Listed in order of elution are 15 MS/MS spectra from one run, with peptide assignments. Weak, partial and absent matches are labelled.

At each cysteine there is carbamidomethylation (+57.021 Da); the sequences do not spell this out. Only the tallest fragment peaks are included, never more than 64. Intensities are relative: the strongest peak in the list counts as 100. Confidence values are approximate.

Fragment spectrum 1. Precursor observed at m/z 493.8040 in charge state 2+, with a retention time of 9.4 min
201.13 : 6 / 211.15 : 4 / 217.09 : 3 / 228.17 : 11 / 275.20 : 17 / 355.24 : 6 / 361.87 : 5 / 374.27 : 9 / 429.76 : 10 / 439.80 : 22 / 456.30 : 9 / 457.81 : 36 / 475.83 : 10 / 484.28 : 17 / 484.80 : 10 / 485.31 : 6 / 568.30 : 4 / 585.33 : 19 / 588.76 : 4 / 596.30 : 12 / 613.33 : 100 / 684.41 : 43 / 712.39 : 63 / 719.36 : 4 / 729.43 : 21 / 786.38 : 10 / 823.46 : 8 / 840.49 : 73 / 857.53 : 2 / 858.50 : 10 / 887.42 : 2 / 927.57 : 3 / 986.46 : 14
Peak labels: y2 (275.20); y3 (374.27); b3 (355.24); b4 (484.28); b5 (613.33); b6 (712.39); b7 (840.49); b5-NH3 (596.30); b7-NH3 (823.46); a5 (585.33)
Sequences that fit:
  RVVEEVKK | good, 90%
PTMs: none; Formula: C43H79N13O13; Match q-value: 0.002

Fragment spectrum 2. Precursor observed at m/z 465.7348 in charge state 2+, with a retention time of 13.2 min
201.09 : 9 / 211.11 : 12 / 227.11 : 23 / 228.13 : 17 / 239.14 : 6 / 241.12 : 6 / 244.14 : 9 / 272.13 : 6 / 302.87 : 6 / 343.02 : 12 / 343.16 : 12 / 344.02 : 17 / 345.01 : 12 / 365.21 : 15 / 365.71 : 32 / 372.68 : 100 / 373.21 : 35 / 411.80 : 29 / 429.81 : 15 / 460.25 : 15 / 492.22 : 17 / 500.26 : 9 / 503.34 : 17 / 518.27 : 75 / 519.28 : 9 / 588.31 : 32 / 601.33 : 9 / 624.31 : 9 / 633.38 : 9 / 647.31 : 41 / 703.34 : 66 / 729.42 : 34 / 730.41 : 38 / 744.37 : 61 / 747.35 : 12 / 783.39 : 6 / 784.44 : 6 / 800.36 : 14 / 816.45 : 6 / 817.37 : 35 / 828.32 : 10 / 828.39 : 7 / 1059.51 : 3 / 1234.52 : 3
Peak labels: y4 (460.25); y5 (588.31); y7 (817.37); b2 (228.13); b3 (343.16)
Sequences that fit:
  LNDQSPTR | fair, 80%

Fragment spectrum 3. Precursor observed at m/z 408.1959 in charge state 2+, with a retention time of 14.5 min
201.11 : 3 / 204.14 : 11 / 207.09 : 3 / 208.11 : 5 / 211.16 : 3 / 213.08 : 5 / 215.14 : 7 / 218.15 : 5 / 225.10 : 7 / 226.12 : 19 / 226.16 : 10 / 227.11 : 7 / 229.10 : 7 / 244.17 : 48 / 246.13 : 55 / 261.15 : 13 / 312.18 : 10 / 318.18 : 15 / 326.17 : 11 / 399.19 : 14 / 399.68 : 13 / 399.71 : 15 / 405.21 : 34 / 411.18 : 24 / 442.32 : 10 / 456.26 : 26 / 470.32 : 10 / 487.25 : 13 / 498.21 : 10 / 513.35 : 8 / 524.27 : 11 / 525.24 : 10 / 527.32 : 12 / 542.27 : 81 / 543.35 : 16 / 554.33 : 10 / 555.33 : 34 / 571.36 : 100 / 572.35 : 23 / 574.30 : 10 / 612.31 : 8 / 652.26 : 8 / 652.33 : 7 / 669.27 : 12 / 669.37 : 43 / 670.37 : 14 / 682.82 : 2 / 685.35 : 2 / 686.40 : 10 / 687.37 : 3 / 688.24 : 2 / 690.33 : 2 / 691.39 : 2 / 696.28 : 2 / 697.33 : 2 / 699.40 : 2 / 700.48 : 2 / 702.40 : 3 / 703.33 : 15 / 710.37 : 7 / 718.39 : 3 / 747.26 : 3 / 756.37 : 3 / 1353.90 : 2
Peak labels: -
Sequences that fit: unknown

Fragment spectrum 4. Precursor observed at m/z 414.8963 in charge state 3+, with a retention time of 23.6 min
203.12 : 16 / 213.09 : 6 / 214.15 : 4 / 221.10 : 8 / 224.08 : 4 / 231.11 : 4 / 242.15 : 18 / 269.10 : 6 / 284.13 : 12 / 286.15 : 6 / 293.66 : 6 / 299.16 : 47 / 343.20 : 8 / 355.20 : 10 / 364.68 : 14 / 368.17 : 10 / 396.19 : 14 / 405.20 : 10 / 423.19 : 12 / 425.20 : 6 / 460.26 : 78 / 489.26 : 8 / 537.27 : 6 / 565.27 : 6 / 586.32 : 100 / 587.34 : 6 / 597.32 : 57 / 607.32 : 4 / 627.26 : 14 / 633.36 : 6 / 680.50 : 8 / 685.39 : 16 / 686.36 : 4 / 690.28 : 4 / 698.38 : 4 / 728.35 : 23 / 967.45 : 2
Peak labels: -
Sequences that fit: not identified

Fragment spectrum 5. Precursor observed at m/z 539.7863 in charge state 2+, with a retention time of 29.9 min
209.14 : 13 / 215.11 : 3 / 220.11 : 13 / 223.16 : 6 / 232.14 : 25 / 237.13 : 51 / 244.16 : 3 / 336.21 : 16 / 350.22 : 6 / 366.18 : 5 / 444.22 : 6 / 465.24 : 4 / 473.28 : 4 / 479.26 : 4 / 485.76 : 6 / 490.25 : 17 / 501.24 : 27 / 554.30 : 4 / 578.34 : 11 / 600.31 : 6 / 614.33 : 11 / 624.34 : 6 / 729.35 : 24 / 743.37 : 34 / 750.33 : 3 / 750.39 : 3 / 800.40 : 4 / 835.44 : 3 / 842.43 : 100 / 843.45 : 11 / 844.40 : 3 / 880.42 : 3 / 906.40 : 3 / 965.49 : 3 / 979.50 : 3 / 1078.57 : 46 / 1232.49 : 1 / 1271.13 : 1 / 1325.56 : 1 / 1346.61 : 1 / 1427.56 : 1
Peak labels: y2 (232.14); y4 (444.22); y5 (501.24); y6 (600.31); y7 (729.35); y8 (842.43); y9 (979.50); y9(2+) (490.25); b2 (237.13); b3 (350.22); b4 (479.26); b5 (578.34); a2 (209.14); prec (1078.57)
Sequences that fit:
  VHIEVGPDGR | fair, 65%
  VHVEIGPDGR | speculative, 25%
More than one sequence is compatible with the scan.

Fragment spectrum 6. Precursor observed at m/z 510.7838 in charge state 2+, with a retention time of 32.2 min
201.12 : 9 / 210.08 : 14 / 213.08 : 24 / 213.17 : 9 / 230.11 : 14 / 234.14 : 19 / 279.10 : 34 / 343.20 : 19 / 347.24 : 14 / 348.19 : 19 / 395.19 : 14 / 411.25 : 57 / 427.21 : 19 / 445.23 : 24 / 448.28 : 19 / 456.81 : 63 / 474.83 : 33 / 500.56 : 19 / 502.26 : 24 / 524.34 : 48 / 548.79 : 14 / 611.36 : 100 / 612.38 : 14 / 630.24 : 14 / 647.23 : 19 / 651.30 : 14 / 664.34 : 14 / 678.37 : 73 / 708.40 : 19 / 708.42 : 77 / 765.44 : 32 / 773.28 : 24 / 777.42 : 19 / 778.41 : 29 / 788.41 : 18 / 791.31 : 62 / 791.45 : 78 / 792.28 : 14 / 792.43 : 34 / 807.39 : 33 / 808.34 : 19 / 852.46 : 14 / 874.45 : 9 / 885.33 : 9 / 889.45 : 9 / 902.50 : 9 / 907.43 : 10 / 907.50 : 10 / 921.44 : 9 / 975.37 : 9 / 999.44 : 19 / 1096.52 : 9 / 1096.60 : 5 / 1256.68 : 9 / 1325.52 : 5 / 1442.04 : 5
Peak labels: y2 (234.14); y4 (448.28); y6 (678.37); y7 (791.45); b2 (230.11); b3 (343.20); b8 (874.45); b2-NH3 (213.08); b4-NH3 (427.21); prec-NH3(2+) (502.26)
Sequences that fit:
  TQLTETLSK | fair, 70%

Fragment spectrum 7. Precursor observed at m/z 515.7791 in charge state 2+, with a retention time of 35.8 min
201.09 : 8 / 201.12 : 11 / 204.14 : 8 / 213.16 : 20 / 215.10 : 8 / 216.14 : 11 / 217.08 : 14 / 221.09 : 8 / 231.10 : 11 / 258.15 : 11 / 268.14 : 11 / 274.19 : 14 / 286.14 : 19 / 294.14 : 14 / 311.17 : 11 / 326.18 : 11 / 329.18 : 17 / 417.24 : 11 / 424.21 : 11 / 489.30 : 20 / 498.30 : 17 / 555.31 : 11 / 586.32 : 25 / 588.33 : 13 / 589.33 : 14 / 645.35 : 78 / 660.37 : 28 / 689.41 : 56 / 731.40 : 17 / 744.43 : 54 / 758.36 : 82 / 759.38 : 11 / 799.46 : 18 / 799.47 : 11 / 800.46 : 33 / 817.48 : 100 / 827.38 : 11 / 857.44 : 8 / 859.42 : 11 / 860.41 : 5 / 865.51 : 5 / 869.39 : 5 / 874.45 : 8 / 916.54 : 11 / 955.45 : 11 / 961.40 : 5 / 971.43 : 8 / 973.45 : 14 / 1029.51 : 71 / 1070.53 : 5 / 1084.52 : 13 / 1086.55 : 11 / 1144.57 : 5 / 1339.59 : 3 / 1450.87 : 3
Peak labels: y2 (274.19); y5 (589.33); y6 (660.37); y7 (731.40); b2 (201.09); b6 (555.31); b5-H2O (424.21)
Sequences that fit:
  EAVAAISDVR | good, 90%
PTMs: none; Formula: C43H75N13O16; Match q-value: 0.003

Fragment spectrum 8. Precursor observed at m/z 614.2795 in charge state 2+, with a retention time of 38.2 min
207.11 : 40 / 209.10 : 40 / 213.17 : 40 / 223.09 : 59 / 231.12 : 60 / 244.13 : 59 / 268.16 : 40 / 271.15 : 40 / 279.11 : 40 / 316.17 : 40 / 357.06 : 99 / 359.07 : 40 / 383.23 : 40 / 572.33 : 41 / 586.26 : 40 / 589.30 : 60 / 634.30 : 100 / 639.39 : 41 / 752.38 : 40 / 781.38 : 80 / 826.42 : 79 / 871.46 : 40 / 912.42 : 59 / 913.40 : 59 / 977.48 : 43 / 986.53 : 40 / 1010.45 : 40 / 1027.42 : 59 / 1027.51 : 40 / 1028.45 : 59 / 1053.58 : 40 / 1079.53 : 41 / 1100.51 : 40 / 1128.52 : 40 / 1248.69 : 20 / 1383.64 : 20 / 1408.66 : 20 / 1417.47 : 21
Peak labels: y5 (634.30); y6 (781.38); y7 (912.42); y8 (1027.42)
Sequences that fit:
  VTDMFTEQEK | good, 85%
PTMs: none; Formula: C52H82N12O20S; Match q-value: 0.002

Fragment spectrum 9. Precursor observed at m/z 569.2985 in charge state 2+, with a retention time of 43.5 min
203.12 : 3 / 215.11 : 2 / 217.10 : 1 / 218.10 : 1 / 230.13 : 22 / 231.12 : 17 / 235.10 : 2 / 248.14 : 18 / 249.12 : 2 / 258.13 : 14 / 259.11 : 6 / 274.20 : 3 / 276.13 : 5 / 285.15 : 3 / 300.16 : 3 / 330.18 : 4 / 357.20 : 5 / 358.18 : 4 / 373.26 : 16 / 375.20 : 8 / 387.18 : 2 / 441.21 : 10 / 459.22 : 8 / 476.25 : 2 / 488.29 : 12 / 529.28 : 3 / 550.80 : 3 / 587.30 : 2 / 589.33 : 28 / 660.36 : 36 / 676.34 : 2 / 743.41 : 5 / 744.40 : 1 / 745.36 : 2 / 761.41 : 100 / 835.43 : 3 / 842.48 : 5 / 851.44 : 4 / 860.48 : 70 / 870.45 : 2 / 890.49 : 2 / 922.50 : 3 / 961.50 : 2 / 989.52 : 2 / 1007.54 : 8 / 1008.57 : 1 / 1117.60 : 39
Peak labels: -
Sequences that fit: unidentified

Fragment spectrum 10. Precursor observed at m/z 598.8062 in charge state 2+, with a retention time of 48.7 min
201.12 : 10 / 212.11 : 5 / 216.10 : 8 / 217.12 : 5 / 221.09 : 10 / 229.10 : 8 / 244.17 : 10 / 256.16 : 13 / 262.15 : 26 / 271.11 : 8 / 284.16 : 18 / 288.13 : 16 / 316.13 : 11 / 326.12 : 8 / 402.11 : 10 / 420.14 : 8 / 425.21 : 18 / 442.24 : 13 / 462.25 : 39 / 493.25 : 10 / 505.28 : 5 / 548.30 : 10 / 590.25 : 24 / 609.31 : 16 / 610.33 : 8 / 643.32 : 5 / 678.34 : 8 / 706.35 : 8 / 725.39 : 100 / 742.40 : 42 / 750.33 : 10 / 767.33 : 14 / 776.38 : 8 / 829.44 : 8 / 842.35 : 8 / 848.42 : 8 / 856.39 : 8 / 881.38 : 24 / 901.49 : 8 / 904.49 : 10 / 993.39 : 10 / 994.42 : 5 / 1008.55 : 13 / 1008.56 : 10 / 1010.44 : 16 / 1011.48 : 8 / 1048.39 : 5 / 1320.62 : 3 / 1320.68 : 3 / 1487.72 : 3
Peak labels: -
Sequences that fit: unidentified

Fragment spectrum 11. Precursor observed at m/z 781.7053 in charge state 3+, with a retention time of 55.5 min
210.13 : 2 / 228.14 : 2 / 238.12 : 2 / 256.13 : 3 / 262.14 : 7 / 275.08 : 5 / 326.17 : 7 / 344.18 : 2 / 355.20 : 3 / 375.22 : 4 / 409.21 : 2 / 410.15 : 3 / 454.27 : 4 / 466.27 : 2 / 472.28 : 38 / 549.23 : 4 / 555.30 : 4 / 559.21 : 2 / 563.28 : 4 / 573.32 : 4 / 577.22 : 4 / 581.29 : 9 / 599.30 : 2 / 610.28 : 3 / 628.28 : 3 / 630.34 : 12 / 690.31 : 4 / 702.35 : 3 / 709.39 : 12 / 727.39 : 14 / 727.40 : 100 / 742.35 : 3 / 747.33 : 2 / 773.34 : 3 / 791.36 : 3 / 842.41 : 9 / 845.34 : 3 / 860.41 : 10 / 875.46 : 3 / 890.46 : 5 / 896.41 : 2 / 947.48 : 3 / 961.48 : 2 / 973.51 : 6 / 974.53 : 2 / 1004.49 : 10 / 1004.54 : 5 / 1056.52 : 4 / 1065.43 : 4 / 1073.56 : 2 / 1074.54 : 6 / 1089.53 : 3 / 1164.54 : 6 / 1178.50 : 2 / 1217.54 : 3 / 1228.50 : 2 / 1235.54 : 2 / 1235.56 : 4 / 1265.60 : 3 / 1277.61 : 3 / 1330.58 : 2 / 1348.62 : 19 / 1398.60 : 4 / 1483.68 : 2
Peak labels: -
Sequences that fit: no peptide assigned

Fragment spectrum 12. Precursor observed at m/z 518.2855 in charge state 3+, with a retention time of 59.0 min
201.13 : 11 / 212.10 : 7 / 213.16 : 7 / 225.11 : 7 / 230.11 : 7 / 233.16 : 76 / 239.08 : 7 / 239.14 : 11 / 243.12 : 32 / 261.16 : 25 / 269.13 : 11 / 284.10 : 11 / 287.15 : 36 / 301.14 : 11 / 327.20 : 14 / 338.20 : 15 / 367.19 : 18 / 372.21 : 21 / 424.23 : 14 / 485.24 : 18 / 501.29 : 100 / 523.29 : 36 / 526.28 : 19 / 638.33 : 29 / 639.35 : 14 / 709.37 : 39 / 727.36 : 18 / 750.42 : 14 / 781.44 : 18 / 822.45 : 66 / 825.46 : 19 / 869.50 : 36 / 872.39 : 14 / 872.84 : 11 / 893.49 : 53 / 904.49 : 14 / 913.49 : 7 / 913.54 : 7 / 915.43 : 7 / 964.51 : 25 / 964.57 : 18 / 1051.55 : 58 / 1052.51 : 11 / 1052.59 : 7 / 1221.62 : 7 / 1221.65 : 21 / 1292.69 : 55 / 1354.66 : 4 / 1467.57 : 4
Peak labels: -
Sequences that fit: unassigned

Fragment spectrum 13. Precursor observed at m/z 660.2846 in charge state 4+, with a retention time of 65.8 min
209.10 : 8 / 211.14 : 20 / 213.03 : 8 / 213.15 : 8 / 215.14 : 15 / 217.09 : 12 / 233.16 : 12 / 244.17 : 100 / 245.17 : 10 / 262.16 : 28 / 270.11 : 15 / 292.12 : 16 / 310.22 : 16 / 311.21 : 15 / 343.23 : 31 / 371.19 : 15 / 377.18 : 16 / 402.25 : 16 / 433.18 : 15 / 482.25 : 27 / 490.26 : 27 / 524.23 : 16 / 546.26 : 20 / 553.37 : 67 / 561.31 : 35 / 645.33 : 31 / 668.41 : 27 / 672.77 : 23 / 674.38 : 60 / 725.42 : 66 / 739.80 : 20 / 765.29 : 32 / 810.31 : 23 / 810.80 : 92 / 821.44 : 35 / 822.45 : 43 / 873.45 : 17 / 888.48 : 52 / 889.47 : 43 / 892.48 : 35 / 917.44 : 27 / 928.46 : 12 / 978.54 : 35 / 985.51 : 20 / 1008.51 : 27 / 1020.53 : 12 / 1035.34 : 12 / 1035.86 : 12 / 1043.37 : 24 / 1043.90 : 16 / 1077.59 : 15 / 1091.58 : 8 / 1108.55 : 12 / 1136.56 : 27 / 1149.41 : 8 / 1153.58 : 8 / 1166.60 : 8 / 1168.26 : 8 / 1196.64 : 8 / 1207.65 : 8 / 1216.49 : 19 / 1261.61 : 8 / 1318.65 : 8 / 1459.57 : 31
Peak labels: -
Sequences that fit: not identified

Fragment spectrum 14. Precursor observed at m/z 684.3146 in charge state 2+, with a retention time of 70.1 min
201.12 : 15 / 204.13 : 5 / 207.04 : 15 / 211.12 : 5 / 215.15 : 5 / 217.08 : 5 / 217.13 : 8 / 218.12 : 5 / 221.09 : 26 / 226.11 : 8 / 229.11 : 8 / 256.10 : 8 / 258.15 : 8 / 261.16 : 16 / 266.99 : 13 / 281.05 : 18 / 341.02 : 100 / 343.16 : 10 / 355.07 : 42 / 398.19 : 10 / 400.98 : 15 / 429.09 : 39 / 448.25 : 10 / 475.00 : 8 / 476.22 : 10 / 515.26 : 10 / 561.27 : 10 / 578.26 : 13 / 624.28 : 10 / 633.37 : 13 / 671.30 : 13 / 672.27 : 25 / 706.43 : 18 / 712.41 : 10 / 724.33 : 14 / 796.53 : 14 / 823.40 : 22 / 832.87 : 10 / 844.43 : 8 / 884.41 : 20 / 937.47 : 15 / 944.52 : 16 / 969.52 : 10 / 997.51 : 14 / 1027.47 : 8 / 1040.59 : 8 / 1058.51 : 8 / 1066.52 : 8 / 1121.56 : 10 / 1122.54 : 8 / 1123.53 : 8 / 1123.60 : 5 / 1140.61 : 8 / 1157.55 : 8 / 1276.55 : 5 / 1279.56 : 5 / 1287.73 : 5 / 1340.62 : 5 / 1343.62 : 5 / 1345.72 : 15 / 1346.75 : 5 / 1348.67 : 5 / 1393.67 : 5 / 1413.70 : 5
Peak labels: -
Sequences that fit: no confident match

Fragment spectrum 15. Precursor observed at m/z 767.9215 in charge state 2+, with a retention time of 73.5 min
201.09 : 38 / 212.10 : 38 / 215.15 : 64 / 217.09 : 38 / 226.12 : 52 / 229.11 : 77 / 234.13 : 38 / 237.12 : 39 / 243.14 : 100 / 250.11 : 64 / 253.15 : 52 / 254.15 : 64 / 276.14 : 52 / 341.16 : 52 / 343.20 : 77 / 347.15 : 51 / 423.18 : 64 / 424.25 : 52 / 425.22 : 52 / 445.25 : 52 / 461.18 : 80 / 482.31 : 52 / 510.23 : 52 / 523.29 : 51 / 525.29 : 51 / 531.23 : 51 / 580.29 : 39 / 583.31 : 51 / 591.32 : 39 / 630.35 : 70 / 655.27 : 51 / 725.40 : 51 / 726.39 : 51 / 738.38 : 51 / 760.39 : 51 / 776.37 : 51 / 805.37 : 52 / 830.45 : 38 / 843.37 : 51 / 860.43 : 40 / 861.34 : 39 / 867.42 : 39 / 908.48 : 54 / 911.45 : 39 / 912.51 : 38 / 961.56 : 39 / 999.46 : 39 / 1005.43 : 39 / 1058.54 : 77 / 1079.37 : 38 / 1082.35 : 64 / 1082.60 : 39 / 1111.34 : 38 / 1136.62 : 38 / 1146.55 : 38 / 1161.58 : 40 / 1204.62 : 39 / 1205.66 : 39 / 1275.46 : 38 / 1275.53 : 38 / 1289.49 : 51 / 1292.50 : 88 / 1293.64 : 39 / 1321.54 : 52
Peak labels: -
Sequences that fit: none found

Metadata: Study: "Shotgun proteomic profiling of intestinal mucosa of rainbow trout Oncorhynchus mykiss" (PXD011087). The sample material stems from Oncorhynchus mykiss. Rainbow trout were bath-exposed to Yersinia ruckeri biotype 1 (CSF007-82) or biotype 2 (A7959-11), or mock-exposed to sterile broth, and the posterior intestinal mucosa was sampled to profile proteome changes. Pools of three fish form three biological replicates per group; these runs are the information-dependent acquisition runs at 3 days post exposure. Posterior intestinal mucosa scraped, pooled from 3 fish, lysed in urea/thiourea/CHAPS buffer, FASP digestion with trypsin/Lys-C, iRT peptides spiked; microflow C18 LC on TripleTOF 5600+, information-dependent acquisition (Top-40) for library, SWATH for quantification. Experimental condition: material: posterior intestinal mucosa; treatment: Yersinia ruckeri biotype 2 (A7959-11) bath exposure; time: 3 days post exposure; extract: FASP tryptic digest. Protease used: trypsin. Tandem mass spectra were obtained on TripleTOF 5600.